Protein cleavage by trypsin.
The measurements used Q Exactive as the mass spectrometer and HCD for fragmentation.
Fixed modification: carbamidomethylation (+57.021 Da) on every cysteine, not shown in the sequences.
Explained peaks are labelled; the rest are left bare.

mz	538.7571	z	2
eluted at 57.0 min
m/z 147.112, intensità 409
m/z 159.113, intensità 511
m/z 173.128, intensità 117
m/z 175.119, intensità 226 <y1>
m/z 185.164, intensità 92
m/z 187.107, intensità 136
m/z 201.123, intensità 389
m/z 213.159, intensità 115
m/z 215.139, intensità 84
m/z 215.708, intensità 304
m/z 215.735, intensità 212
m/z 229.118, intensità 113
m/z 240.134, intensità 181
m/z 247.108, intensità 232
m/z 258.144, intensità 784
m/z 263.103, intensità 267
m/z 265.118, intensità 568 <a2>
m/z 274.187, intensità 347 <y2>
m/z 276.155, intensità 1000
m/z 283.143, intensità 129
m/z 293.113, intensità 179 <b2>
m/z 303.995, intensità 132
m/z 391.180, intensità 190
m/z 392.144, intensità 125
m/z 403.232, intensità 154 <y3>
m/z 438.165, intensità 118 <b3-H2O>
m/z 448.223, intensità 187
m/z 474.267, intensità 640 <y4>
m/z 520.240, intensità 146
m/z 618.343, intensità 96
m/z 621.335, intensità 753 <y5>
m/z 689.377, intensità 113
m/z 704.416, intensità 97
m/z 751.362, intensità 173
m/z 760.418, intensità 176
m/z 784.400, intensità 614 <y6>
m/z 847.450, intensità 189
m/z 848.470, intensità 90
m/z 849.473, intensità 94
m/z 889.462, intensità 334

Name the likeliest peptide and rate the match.
EYYFAEVR
How sure: 0.99